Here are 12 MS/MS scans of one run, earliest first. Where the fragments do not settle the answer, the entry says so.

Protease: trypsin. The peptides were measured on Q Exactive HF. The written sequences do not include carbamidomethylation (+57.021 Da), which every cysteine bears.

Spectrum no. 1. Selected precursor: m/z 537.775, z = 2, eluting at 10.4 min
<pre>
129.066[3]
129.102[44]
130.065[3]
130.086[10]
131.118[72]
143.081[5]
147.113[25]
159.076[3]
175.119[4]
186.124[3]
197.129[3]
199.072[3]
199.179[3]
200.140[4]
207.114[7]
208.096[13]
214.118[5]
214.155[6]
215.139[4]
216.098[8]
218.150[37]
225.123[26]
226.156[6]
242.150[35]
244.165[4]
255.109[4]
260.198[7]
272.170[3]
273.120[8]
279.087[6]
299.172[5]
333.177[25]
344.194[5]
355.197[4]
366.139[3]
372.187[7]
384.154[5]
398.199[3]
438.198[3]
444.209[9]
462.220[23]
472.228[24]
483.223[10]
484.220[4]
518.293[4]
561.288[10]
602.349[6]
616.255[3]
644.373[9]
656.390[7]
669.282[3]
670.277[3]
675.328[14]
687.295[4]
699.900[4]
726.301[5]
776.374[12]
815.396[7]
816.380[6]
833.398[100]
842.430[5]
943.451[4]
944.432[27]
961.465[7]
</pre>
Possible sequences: no reliable match

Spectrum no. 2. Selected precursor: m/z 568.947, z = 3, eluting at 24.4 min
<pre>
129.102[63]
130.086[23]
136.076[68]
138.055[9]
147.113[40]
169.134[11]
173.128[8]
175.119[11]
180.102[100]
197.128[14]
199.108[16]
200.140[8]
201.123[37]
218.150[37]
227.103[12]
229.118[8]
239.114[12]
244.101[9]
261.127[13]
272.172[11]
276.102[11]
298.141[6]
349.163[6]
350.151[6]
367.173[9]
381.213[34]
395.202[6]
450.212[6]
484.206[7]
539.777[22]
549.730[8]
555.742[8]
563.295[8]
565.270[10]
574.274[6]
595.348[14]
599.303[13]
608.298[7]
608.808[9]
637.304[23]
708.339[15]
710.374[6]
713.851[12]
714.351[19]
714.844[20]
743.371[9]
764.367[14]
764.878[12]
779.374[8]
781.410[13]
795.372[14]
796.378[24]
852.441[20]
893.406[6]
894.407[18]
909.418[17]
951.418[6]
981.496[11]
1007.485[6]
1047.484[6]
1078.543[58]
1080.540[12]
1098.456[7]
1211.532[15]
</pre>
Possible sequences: unknown

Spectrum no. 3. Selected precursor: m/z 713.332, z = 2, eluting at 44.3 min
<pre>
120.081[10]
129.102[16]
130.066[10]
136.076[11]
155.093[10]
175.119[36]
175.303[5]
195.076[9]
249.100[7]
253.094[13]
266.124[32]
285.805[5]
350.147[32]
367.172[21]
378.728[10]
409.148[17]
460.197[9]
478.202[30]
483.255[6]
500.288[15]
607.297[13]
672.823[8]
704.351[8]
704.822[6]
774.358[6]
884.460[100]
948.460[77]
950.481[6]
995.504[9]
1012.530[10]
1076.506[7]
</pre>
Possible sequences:
#1 PDHQPM(+15.99)GFPLDR (leaning)
#2 PDHQP(+15.99)MGFPLDR (doubtful)
These differ only in where the modification sits.
Peak assignments under the best match: 175.119 y1+ | 500.288 y4+ | 948.460 y8+ | 1076.506 y9+ | 607.297 y10++ | 350.147 b3+ | 478.202 b4+ | 483.255 y4-NH3+ | 884.460 y8-CH4SO+ | 195.076 b2-H2O+ | 460.197 b4-H2O+ | 704.822 parent-NH3++ | 253.094 internal-DH | 266.124 internal-HQ | 120.081 immonium F

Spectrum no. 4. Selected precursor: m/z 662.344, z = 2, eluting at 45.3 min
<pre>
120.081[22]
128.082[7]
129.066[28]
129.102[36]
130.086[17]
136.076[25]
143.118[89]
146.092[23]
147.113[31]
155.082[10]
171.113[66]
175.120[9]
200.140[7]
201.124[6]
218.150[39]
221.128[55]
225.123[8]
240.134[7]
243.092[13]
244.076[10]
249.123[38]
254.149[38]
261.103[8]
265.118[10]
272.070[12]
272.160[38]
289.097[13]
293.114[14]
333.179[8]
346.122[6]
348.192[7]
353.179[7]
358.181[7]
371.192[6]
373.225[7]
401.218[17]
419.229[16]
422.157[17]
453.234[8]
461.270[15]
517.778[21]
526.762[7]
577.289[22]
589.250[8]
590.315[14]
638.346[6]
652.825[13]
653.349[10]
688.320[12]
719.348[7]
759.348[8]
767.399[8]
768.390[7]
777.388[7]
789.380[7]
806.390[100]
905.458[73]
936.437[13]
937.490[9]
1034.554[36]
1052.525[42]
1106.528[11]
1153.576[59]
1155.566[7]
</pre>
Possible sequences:
#1 AVTFVSEEKDAK (confident)
Intensity explained: 68%
Bonds covered: 10 of 11
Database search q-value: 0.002
Peak assignments: 147.113 y1+ | 218.150 y2+ | 333.179 y3+ | 461.270 y4+ | 590.315 y5+ | 719.348 y6+ | 806.390 y7+ | 905.458 y8+ | 453.234 y8++ | 1052.525 y9+ | 526.762 y9++ | 1153.576 y10+ | 577.289 y10++ | 171.113 b2+ | 272.160 b3+ | 419.229 b4+ | 1106.528 b10+ | 129.102 y1-H2O+ | 130.086 y1-NH3+ | 200.140 y2-H2O+ | 201.124 y2-NH3+ | 254.149 b3-H2O+ | 401.218 b4-H2O+ | 143.118 a2+ | 221.128 internal-TF-CO | 249.123 internal-TF | 346.122 internal-SEE | 348.192 internal-VTF | 120.081 immonium F

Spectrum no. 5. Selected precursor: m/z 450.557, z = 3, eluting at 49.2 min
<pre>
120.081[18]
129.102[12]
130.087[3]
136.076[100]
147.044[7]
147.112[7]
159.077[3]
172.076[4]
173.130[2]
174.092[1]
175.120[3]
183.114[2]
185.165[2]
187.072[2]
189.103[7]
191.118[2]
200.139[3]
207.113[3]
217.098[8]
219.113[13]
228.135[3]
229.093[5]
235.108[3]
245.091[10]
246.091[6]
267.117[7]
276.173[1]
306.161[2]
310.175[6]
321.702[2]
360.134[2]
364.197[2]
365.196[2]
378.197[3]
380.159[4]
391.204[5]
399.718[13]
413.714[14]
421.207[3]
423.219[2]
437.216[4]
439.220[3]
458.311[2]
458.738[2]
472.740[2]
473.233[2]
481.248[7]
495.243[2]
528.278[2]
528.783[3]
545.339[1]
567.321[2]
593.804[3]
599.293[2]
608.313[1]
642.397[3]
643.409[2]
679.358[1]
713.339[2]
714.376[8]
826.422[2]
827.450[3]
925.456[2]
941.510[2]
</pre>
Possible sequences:
#1 YMNNIFKD(+14.02)YK (leaning)
Peak assignments: 147.112 y1+ | 310.175 y2+ | 439.220 y3+ | 567.321 y4+ | 714.376 y5+ | 827.450 y6+ | 941.510 y7+ | 528.278 y8++ | 593.804 y9++ | 129.102 y1-H2O+ | 130.087 y1-NH3+ | 421.207 y3-H2O+ | 267.117 a2+ | 200.139 internal-NI-CO | 228.135 internal-NI | 229.093 internal-NN | 246.091 internal-MN | 360.134 internal-MNN | 120.081 immonium F | 136.076 immonium Y

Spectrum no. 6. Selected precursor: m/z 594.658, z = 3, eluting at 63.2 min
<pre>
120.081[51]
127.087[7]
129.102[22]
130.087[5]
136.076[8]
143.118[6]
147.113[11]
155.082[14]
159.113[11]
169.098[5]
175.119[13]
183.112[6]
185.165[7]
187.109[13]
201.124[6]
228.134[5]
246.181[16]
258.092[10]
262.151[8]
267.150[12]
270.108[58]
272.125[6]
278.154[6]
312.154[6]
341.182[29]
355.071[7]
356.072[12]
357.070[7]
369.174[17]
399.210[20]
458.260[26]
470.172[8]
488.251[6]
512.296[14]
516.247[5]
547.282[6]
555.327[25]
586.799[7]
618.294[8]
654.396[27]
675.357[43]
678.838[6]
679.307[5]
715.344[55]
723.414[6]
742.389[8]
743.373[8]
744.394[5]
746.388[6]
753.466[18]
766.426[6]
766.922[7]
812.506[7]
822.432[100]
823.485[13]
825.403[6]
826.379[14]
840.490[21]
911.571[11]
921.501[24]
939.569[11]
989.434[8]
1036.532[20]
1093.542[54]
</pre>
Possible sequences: unidentified

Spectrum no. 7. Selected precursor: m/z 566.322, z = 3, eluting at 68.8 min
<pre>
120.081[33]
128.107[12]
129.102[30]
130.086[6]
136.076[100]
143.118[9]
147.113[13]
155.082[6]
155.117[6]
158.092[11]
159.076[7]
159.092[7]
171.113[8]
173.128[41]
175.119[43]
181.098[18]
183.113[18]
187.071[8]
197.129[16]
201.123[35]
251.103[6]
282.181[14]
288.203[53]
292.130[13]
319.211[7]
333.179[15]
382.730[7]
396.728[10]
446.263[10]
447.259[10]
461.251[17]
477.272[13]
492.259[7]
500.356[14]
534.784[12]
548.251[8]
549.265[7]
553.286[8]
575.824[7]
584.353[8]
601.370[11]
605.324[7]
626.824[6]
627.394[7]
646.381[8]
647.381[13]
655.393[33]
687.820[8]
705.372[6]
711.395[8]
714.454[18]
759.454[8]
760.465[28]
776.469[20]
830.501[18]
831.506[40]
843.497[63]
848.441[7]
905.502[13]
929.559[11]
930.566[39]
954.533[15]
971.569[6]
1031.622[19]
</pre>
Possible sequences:
#1 GRTGLVAHEFILD(+14.02)VR (tentative)
#2 GRTGLVAHEFILDVR(+14.02) (doubtful)
These differ only in where the modification sits.
Peak assignments under the best match: 175.119 y1+ | 776.469 y6+ | 905.502 y7+ | 158.092 b3++ | 584.353 b6+ | 655.393 b7+ | 396.728 b8++ | 461.251 b9++ | 534.784 b10++ | 759.454 y6-NH3+ | 627.394 a7+ | 120.081 immonium F

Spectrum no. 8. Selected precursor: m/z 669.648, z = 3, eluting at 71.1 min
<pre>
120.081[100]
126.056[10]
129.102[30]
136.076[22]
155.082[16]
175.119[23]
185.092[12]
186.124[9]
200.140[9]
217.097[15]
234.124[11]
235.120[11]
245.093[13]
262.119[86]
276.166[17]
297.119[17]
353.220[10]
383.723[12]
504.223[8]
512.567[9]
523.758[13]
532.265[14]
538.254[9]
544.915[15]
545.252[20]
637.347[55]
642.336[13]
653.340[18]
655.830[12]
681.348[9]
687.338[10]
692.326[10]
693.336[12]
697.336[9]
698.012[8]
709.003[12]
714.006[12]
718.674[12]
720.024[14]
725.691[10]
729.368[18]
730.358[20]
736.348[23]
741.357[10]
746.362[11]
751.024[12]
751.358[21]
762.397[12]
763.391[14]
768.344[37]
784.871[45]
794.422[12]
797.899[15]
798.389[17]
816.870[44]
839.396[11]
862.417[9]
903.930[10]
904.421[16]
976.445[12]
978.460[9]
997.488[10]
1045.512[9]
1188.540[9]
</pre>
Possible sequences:
#1 FNLPPSVM(+15.99)EHFETATRD (fairly confident)
Intensity explained: 38%
Bonds covered: 6 of 16
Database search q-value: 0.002
Peak assignments: 692.326 y6+ | 839.396 y7+ | 976.445 y8+ | 768.344 y13++ | 816.870 y14++ | 544.915 y14+++ | 262.119 b2+ | 736.348 y13-CH4SO++ | 784.871 y14-CH4SO++ | 245.093 b2-NH3+ | 234.124 a2+ | 120.081 immonium F | 545.252 y14+++ iso1

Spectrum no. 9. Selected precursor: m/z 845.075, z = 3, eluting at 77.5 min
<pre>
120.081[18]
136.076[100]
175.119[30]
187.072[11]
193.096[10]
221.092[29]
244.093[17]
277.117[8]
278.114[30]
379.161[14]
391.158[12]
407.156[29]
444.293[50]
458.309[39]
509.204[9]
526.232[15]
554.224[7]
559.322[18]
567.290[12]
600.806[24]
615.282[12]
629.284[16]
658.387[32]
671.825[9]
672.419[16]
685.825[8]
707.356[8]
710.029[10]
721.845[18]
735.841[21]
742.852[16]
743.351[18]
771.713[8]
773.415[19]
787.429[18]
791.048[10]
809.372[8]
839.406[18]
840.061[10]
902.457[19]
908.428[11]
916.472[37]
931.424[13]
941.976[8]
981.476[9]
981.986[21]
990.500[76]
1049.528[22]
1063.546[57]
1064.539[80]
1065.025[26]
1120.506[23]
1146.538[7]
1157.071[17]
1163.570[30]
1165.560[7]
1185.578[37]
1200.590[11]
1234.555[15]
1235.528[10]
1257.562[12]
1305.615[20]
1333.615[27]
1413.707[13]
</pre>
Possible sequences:
#1 YGGEFPTRPDHARFEDVDGIVR (leaning)
Peak assignments: 175.119 y1+ | 444.293 y4+ | 559.322 y5+ | 658.387 y6+ | 773.415 y7+ | 902.457 y8+ | 1049.528 y9+ | 1413.707 y12+ | 707.356 y12++ | 941.976 y16++ | 990.500 y17++ | 1157.071 y20++ | 771.713 y20+++ | 1185.578 y21++ | 221.092 b2+ | 278.114 b3+ | 407.156 b4+ | 554.224 b5+ | 908.428 b8+ | 1120.506 b10+ | 1257.562 b11+ | 629.284 b11++ | 742.852 b13++ | 981.986 y17-NH3++ | 193.096 a2+ | 379.161 a4+ | 526.232 a5+ | 839.406 parent-NH3+++ | 187.072 internal-GE | 244.093 internal-GGE | 277.117 internal-EF | 391.158 internal-GGEF | 567.290 internal-PTRPD | 120.081 immonium F | 136.076 immonium Y | 743.351 b13++ iso1

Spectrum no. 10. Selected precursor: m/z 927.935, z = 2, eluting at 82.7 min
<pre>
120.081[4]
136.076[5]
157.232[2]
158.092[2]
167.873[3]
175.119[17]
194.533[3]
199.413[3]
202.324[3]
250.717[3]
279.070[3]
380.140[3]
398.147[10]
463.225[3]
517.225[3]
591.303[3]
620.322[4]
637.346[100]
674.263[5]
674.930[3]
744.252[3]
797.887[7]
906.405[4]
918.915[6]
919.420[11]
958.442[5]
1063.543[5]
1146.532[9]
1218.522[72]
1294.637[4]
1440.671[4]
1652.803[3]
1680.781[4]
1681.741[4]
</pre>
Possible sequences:
#1 MEHFETATRDPAFFR (fairly confident)
Intensity explained: 80%
Bonds covered: 5 of 14
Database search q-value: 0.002
Peak assignments: 175.119 y1+ | 637.346 y5+ | 591.303 y10++ | 797.887 y13++ | 398.147 b3+ | 674.263 b5+ | 1218.522 b10+ | 1680.781 b14+ | 158.092 y1-NH3+ | 620.322 y5-NH3+ | 1063.543 y9-NH3+ | 1440.671 y12-NH3+ | 380.140 b3-H2O+ | 918.915 parent-H2O++ | 919.420 parent-NH3++ | 120.081 immonium F

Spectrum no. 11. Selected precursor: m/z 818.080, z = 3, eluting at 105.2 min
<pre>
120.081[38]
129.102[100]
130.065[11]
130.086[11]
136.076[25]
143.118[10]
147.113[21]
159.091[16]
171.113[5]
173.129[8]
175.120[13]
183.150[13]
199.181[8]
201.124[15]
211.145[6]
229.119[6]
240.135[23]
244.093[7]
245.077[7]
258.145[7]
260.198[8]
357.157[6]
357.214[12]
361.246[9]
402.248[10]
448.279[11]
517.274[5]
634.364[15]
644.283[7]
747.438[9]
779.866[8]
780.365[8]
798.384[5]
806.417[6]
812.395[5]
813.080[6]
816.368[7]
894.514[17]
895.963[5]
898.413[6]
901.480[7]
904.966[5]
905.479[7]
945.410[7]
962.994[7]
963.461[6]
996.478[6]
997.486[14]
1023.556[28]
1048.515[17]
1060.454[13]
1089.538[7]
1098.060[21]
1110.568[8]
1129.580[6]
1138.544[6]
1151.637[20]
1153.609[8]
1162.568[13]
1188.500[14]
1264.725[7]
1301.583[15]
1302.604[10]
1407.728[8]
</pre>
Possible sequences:
#1 KEVGDDATEEQLKEFIW(+15.99)GTLK (doubtful)
Peak assignments: 147.113 y1+ | 260.198 y2+ | 361.246 y3+ | 904.966 y15++ | 1048.515 y18++ | 1098.060 y19++ | 1162.568 y20++ | 258.145 b2+ | 357.214 b3+ | 644.283 b6+ | 816.368 b8+ | 945.410 b9+ | 129.102 y1-H2O+ | 130.086 y1-NH3+ | 201.124 y4-NH3++ | 895.963 y15-H2O++ | 1089.538 y19-NH3++ | 240.135 b2-H2O+ | 812.395 parent-NH3+++ | 120.081 immonium F | 159.091 immonium W

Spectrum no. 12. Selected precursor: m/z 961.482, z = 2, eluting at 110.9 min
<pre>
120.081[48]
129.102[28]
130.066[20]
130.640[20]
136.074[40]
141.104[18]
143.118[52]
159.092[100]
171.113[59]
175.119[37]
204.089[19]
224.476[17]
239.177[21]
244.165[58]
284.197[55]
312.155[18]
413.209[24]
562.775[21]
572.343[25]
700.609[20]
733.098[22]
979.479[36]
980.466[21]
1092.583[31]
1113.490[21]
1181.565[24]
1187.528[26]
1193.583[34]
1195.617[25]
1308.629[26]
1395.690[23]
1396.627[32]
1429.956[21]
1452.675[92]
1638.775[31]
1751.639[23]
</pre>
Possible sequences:
#1 GITWGPDTLDEYLTNPK with an M+2 precursor (leaning)
Peak assignments: 244.165 y2+ | 572.343 y5+ | 979.479 y8+ | 1193.583 y10+ | 1308.629 y11+ | 171.113 b2+ | 129.102 y1-H2O+ | 143.118 a2+ | 136.074 immonium Y | 159.092 immonium W